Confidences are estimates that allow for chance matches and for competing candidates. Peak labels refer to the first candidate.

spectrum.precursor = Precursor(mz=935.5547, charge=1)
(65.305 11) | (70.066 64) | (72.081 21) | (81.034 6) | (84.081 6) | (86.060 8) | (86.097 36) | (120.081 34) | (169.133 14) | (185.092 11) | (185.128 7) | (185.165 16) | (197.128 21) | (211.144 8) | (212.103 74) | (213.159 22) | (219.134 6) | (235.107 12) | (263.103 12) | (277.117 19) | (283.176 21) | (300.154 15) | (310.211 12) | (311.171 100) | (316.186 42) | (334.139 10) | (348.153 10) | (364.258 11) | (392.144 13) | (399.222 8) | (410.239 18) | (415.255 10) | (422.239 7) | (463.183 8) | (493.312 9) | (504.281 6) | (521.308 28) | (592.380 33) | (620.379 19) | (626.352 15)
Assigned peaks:
m/z 311.171: int. PNV
m/z 70.066: immonium P
m/z 316.186: y(3)
m/z 86.097: immonium L/I
m/z 592.380: a(6)
m/z 521.308: b(5)
m/z 72.081: immonium V
m/z 197.128: b(2)
m/z 620.379: b(6)
m/z 626.352: y(6)
m/z 169.133: a(2)
m/z 310.211: b(3)
m/z 415.255: y(4)
m/z 493.312: a(5)
m/z 422.239: int. PLPN
m/z 504.281: b(5)-NH3
m/z 219.134: y(2)
Peptide candidates:
- VPLPNVPSI | almost certain, 99%
Formula: C44H74N10O12 | Theoretical neutral mass: 934.5488 Da | Mass error: -1.4 ppm | Intensity explained: 55% | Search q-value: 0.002 | Neutral mass: 934.547 Da

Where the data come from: In terms of species, the sample is from Homo sapiens. Keep in mind that nobody digested this sample with a protease before measuring it. The instrument was Q Exactive HF.